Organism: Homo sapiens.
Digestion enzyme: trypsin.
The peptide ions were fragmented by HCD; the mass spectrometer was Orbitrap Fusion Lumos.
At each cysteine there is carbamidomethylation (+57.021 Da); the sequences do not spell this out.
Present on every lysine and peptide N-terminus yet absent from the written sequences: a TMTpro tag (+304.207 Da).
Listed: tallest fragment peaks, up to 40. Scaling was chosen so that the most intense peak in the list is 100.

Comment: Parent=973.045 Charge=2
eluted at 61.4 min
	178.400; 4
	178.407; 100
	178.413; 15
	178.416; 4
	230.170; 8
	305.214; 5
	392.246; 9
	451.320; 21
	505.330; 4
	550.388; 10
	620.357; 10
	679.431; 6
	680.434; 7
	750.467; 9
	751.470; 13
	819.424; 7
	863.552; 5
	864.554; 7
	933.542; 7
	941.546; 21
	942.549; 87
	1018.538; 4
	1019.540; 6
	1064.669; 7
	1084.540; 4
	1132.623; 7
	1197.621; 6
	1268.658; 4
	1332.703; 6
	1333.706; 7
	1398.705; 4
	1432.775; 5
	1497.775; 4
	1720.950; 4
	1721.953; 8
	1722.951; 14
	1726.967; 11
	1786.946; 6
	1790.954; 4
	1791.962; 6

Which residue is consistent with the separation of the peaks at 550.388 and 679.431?
That is a gap of 129.043, so it matches glutamate (E) (residue mass 129.043).

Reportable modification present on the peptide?
Yes, namely oxidation on M4.

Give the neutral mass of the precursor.
1944.075 Da, where the mass equals 2 times (m/z − 1.00728).

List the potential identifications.
SLDM(+15.99)DSIIAEVK
Probability correct: 0.99

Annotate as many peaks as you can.
451.320 -> y1, 620.357 -> b3, 550.388 -> y2, 750.467 -> y4, 392.246 -> b1, 679.431 -> y3, 305.214 -> tag ion, 863.552 -> y5, 505.330 -> b2, 1018.538 -> b7-CH4SO

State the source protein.
Keratin, type II cytoskeletal 8 (KRT8, P05787), residues 253 to 264.

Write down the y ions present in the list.
y1, y2, y3, y4 and y5.